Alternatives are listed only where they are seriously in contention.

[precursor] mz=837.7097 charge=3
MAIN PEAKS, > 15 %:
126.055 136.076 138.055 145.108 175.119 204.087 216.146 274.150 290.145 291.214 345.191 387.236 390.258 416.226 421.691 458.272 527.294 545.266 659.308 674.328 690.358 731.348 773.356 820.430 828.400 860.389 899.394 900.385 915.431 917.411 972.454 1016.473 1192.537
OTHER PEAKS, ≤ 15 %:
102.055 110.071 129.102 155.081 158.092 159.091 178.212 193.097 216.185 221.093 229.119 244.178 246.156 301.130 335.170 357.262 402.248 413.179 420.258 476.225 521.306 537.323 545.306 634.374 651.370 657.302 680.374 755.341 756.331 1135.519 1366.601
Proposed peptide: [iTRAQ4plex]-AEAENNSGVESSGYGSPGPTWDR
Confidence in the match: near certain
Mods: an iTRAQ 4-plex tag on the N-terminus
Molecular formula: C102[13C]3H155N30[15N]O41
Monoisotopic mass: 2510.1068 Da
Mass error: +0.2 ppm
Intensity explained: 64%
Bonds covered: 20 of 22
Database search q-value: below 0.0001
Stretches of unproven order: P19-T20
Fragment annotation:
ion	m/z
y1	175.12
y2	290.15
y3	476.23
y5	674.33
y6	731.35
y7	828.40
y8	915.43
y9	972.45
y10	1135.52
y11	1192.54
y13	1366.60
b1	216.15
b2	345.19
b3	416.23
b4	545.27
b5	659.31
b6	773.36
b7	860.39
b8	917.41
b9	1016.47
y1-NH3	158.09
y5-NH3	657.30
b6-H2O	755.34
b6-NH3	756.33
b8-H2O	899.39
b8-NH3	900.39
int PG	155.08
int GY-CO	193.10
int GY	221.09
int VE	229.12
immonium E	102.06
immonium Y	136.08
immonium W	159.09
whole tag	145.11

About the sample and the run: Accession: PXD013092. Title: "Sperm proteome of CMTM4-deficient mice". Sample species: Mus musculus. Sample details: material: sperm; itraq mix: Cmtm4 knockout and wild type. Enzyme: trypsin. Instrument | Q Exactive.